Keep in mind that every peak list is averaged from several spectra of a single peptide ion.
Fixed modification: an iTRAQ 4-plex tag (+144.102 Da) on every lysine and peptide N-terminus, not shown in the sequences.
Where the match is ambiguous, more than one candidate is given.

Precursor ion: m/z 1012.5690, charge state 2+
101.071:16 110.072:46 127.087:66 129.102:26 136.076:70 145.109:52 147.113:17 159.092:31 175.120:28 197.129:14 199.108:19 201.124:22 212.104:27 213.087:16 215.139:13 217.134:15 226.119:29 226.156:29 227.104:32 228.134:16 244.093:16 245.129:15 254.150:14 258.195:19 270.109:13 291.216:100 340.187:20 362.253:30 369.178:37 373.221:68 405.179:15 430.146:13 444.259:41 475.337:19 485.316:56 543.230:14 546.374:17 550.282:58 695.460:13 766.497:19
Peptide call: LDAPFIDTAYNLALAK, probability 90%
PTMs: only the fixed ones
Chemical formula: C89[13C]6H150N20[15N]2O26
Theoretical neutral mass: 2023.1234 Da
Stretches of unproven order: P4-L12
Interpreted peaks: 136.076 is imm Y; 145.109 is whole tag; 258.195 is b1; 291.216 is y1; 362.253 is y2; 373.221 is b2; 444.259 is b3; 475.337 is y3; 546.374 is y4

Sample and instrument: The sample material stems from Plasmodium falciparum. Peptides were fragmented with HCD.